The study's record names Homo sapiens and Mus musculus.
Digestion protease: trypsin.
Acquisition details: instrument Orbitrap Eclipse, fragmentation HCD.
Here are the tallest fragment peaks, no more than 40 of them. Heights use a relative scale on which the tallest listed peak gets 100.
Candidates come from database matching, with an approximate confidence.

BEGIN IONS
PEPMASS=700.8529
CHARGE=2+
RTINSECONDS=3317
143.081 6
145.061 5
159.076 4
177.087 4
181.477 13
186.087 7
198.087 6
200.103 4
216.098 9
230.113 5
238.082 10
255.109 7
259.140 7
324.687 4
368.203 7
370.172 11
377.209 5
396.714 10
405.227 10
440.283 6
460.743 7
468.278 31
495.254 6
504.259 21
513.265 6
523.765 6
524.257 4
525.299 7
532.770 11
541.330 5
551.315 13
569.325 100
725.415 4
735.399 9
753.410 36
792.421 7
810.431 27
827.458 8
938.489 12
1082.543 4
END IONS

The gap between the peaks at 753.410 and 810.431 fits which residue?
The residue mass of glycine (G) is 57.021, which matches the gap of 57.021.

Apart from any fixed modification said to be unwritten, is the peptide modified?
Yes - a TMTpro tag on the N-terminus.

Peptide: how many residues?
Number of residues: 12.

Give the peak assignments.
mz,ion
177.087,y(2) +AS
468.278,b(1) +[+304.2071]-Y
569.325,b(2) +T
753.410,b(4) +PS
810.431,b(5) +G
938.489,b(6) +Q
1082.543,b(8) +SG
159.076,y(2)-H2O
230.113,y(3)-H2O
551.315,b(2)-H2O
735.399,b(4)-H2O
792.421,b(5)-H2O
440.283,a(1)
541.330,a(2)
725.415,a(4)
143.081,int(AA)
145.061,int(SG)
186.087,int(GQ)
198.087,int(QS-H2O)
200.103,int(GAA)
216.098,int(QS)
370.172,int(PSGQ)

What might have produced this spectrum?
1. [+304.2071]-YTPSGQSGAAAS	near certain

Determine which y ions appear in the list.
y2.

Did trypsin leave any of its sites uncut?
No site was missed.